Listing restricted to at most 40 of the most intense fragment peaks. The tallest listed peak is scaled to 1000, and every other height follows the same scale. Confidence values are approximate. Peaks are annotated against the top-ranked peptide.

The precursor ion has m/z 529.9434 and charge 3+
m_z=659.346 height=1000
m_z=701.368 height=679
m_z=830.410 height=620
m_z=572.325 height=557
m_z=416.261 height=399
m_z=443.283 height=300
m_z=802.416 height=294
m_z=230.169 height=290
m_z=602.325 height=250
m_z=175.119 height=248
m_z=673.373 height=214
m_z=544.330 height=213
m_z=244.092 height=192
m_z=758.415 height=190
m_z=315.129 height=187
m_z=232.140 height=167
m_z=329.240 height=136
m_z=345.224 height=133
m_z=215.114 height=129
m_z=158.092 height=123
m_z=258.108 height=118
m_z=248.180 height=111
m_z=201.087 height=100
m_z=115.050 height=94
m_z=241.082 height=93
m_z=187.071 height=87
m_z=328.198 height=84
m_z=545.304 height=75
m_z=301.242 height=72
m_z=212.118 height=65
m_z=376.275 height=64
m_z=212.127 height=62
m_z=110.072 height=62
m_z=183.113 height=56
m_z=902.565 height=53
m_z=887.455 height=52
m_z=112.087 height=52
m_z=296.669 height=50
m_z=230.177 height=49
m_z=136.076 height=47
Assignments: 659.346 (y7); 701.368 (b4); 830.410 (b5); 572.325 (b3); 416.261 (y4); 443.283 (b2); 802.416 (a5); 230.169 (cleaved tag); 602.325 (y6); 175.119 (y1); 673.373 (a4); 544.330 (a3); 244.092 (int. NE); 758.415 (y8); 315.129 (int. GGEA); 232.140 (y2); 329.240 (b1); 345.224 (y3); 215.114 (y2-NH3); 158.092 (y1-NH3); 258.108 (int. GEA); 201.087 (int. EA); 115.050 (int. GG); 187.071 (int. GE); 328.198 (y3-NH3); 545.304 (y5); 301.242 (a1); 887.455 (y9); 112.087 (Imm-R-NH3)
Candidates: {"[+229.1629]-VNEEEVGGEALGR": "99%"}
Calculated monoisotopic mass: 1586.8103 Da
Cleavages seen: 12 of 12
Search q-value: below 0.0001
From protein: Hemoglobin subunit beta (HBB, P02062)
Taxon: Equus caballus
Measured neutral mass: 1586.808 Da
Residues whose order the peaks leave open: none

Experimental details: Species: Equus caballus. Experimental condition: strain: Thoroughbred; material: gluteus medius muscle; mixed groups: 5 RER-susceptible and 5 control horses in one TMT11 multiplex. Protease used: trypsin. MS/MS acquired on Q Exactive HF.